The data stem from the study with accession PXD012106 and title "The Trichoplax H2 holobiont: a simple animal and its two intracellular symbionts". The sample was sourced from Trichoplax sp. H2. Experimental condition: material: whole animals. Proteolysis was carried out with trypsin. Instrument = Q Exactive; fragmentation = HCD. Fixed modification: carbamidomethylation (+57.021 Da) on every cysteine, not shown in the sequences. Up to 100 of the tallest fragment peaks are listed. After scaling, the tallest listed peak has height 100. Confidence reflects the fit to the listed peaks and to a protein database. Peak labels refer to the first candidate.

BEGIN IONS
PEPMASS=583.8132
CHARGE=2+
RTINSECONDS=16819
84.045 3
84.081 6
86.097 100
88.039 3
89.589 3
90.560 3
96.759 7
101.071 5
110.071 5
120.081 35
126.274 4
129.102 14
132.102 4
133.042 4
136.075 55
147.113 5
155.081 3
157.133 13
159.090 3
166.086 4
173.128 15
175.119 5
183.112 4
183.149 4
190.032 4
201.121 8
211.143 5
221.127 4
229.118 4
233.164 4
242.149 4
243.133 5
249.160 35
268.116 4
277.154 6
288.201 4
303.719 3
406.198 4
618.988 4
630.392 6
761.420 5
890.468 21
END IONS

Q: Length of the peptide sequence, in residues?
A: 10 amino acid residues.

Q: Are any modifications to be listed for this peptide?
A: Nope.

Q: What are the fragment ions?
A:
y1 +R	175.119
y2 +I	288.201
y6	630.392
y7 +M	761.420
y8 +E	890.468
b2 +YI	277.154
b3 +E	406.198
a2	249.160
int IS-CO	173.128
int IS-H2O	183.112
int IS	201.121
int IE	243.133
Imm-E-H2O	84.045
Imm-L/I	86.097
Imm-Y	136.075

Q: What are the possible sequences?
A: YIEMISAAIR, 95%

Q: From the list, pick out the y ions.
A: y1, y2, y6, y7 and y8.